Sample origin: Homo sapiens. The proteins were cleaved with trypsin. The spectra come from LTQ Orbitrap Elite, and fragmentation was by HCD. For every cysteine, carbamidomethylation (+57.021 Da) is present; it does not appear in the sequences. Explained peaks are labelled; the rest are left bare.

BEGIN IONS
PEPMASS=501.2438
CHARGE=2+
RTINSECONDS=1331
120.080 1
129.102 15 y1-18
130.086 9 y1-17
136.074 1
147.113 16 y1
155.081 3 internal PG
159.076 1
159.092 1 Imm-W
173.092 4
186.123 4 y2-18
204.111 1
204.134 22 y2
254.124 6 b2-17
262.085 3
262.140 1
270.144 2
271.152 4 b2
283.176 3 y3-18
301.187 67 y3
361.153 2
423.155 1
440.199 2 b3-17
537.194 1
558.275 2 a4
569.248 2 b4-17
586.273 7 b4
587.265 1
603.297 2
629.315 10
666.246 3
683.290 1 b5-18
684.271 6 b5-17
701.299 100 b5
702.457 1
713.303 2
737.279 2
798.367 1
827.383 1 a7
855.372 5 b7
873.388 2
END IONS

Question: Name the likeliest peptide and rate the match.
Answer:
* NRWEDPGK, probability 99%